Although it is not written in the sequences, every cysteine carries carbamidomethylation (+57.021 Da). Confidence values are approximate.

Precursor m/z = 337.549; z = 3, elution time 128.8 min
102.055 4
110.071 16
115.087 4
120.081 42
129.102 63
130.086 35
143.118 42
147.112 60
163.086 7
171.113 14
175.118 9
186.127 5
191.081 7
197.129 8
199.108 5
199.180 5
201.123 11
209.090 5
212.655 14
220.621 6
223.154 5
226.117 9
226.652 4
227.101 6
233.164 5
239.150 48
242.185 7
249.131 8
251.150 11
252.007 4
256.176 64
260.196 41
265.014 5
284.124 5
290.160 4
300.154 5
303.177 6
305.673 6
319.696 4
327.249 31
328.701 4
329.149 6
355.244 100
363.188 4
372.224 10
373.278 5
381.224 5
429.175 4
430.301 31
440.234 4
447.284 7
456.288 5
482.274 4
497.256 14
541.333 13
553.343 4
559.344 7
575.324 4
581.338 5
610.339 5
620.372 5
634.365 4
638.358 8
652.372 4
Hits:
1. VRVPEGLLK: firm
Formula: C46H83N13O12
Backbone bonds with an ion: 8 of 8
Order not shown by the fragments: none
Assigned peaks:
* 102.06 = immonium E
* 120.08 = b_2-17(2+)
* 129.10 = y_1-18
* 130.09 = y_1-17
* 143.12 = internal GL-28
* 147.11 = y_1
* 171.11 = internal GL
* 197.13 = internal VP
* 199.11 = internal PE-28
* 209.09 = internal PE-18
* 226.65 = b_4(2+)
* 227.10 = internal PE
* 239.15 = b_2-17
* 242.19 = y_2-18
* 256.18 = b_2
* 260.20 = y_2
* 284.12 = internal PEG
* 300.15 = internal EGL
* 319.70 = y_6-18(2+)
* 327.25 = a_3
* 328.70 = y_6(2+)
* 355.24 = b_3
* 373.28 = y_3
* 430.30 = y_4
* 447.28 = y_8-18(2+)
* 456.29 = y_8(2+)
* 482.27 = internal RVPE
* 541.33 = y_5-18
* 553.34 = a_5
* 559.34 = y_5
* 581.34 = b_5
* 638.36 = b_6

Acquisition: Taxon: Homo sapiens. Sample conditions: material: cell line; strain: PEO4. Digest: trypsin. These are HCD spectra.